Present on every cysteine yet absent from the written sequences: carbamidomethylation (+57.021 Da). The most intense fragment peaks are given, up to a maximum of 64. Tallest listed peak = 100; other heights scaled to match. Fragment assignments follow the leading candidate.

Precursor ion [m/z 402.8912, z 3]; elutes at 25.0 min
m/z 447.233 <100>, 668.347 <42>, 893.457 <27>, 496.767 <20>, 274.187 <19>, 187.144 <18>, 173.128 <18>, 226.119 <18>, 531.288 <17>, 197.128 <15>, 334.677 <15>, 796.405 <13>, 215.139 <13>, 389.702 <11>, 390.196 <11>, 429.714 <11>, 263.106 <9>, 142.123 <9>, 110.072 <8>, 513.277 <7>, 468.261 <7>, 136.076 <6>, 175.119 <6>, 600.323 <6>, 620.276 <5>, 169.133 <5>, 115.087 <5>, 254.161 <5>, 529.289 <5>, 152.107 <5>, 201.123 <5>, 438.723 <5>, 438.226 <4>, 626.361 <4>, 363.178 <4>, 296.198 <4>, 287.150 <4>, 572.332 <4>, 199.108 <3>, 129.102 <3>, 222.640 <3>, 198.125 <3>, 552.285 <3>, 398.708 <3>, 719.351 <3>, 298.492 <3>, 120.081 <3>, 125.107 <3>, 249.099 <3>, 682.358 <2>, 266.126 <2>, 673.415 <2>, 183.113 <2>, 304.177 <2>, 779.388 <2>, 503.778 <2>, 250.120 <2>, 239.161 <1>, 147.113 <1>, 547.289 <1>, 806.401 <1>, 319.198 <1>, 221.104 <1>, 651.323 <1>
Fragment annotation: 447.23 y7^2 | 668.35 y5 | 893.46 y7 | 496.77 y8^2 | 274.19 y2 | 187.14 a2 | 173.13 internal-TV-28 | 226.12 internal-PQ | 531.29 y4 | 197.13 b2-18 | 334.68 y5^2 | 796.41 y6 | 215.14 b2 | 389.70 y6-18^2 | 390.20 y6-17^2 | 110.07 immonium H | 513.28 y4-18 | 175.12 y1 | 620.28 internal-PQHQE | 201.12 internal-TV | 438.72 y7-17^2 | 438.23 y7-18^2 | 363.18 internal-PQH | 296.20 b3-18 | 198.13 internal-PQ-28 | 398.71 y6^2 | 719.35 internal-PQHQEV | 298.49 y7^3 | 266.13 internal-QH | 183.11 internal-TV-18 | 547.29 y9^2 | 651.32 y5-17
Candidate: LTVPQHQEVR, 99%
Modified residues: none
Precursor mass error: +0.1 ppm
Backbone bonds with an ion: 8 of 9
Taxon: Homo sapiens
Neutral mass: 1205.652 Da

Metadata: The sample was taken from Homo sapiens. Ion dissociation was performed by HCD.